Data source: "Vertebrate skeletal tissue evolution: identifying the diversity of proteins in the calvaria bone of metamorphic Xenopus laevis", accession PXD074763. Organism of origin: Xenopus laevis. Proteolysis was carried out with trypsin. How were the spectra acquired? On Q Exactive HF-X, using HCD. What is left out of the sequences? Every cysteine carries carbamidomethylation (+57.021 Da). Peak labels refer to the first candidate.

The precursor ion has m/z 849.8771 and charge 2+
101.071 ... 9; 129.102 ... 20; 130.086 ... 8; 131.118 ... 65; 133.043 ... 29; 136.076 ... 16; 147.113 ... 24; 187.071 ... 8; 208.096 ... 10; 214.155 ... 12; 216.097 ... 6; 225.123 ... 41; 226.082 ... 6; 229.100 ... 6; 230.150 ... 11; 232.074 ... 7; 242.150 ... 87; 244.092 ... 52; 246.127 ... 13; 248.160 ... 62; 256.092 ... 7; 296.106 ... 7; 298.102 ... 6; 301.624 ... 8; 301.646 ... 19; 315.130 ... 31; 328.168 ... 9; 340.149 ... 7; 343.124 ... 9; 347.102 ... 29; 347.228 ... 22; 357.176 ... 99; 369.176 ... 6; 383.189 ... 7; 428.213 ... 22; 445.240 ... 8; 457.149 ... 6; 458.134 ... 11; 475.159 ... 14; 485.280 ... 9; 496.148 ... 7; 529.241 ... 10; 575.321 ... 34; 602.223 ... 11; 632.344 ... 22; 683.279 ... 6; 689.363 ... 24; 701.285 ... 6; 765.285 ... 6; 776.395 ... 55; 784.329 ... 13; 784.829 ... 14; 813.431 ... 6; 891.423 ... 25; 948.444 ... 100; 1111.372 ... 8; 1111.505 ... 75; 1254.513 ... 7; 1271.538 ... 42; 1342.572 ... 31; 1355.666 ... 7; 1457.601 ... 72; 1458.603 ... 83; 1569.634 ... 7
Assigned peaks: 147.113 y1 +K, 248.160 y2 +T, 347.228 y3 +V, 575.321 y5 +PM, 632.344 y6 +G, 689.363 y7 +G, 776.395 y8 +S, 891.423 y9 +D, 948.444 y10 +G, 1111.505 y11 +Y, 1271.538 y12 +C, 1342.572 y13 +A, 1457.601 y14 +D, 242.150 b2 +IQ, 357.176 b3 +D, 428.213 b4 +A, 129.102 y1-H2O, 130.086 y1-NH3, 230.150 y2-H2O, 1254.513 y12-NH3, 784.329 y15-H2O^2, 225.123 b2-NH3, 340.149 b3-NH3, 214.155 a2, 187.071 internal DA, 216.097 internal QD-CO, 229.100 internal PM, 232.074 internal AC, 244.092 internal QD, 315.130 internal QDA, 328.168 internal PMV, 347.102 internal DAC, 475.159 internal QDAC, 496.148 internal CYGD, 101.071 imm. Q, 133.043 imm. C(cam), 136.076 imm. Y, 784.829 y15-H2O^2 isotope, 1458.603 y14 isotope
Top hit: IQDACYGDSGGPMVTK
P(correct): 99%
Monoisotopic mass: 1697.7389 Da | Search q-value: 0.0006 | Precursor neutral mass: 1697.740 Da | Order not shown by the fragments: I1-Q2, P12-M13